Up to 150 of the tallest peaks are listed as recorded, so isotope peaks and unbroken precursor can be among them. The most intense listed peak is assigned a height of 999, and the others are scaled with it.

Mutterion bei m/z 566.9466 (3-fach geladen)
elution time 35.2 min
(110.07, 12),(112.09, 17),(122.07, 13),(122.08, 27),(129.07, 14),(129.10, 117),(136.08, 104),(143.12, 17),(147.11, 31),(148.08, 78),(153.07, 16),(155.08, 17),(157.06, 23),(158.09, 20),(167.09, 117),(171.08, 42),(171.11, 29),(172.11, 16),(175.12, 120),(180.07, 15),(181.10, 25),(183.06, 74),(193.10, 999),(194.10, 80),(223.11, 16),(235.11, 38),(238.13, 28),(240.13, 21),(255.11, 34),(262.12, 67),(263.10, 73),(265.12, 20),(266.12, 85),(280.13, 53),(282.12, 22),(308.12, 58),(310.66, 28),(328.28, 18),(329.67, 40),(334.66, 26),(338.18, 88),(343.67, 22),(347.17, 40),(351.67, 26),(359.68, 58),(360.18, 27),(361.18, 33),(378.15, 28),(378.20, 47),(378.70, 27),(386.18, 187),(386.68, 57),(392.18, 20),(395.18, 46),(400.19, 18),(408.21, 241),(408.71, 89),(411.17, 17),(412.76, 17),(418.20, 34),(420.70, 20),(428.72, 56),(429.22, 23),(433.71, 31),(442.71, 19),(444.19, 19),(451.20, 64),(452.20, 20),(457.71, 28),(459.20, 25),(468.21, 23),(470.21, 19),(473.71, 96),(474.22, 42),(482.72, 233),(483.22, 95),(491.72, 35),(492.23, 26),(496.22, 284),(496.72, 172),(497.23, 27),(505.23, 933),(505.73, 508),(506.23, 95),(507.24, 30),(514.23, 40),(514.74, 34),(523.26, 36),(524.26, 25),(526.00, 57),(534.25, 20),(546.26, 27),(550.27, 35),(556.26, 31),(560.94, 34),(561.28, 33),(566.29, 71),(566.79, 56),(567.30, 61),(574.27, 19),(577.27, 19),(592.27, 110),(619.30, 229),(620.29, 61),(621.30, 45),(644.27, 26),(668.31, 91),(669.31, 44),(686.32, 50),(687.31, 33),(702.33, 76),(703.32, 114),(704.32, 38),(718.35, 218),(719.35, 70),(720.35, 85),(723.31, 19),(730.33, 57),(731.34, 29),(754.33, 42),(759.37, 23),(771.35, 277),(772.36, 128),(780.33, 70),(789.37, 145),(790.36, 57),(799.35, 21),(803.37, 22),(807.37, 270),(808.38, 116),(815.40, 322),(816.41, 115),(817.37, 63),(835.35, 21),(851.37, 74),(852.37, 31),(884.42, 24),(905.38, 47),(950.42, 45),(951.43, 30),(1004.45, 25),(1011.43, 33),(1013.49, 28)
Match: (cam)-HAEKYPTPPAVC(cam)SGK 35%; else H(cam)AEKYPTPPAVC(cam)SGK 35%
Too few site-determining ions to place the modification firmly.
Observed mass: 1697.818 Da
Fragment annotation under the best match:
mz,ion
147.11,y(1)
451.20,y(4)
550.27,y(5)
718.35,y(7)
359.68,y(7) 2+
815.40,y(8)
408.21,y(8) 2+
266.12,b(2)
523.26,b(4)
686.32,b(5)
343.67,b(5) 2+
884.42,b(7)
442.71,b(7) 2+
129.10,y(1)-H2O
668.31,b(5)-H2O
334.66,b(5)-H2O 2+
433.71,b(7)-H2O 2+
167.09,a(1)
238.13,a(2)
560.94,precursor-H2O 3+
110.07,Imm-H
136.08,Imm-Y
360.18,y(7) 2+ isotope
408.71,y(8) 2+ isotope
452.20,y(4) isotope
561.28,precursor-H2O 3+ isotope
669.31,b(5)-H2O isotope
719.35,y(7) isotope
816.41,y(8) isotope

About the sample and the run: Taxonomy: Arabidopsis thaliana. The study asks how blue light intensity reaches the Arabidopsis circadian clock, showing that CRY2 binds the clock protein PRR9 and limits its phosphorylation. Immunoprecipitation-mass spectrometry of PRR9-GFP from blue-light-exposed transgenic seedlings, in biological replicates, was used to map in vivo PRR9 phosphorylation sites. Recorded for this sample: genotype: PRR9:PRR9-GFP transgenic; material: seedlings; treatment: blue light 40 µmol m-2 s-1; time: 5 h blue light from ZT0 (ZT5); medium: MS medium with 3% sucrose; extract: GFP-Trap immunoprecipitation of PRR9-GFP, on-bead trypsin digest. The peptides come from proteins digested with trypsin. Spectra were recorded on Orbitrap Fusion Lumos using HCD fragmentation.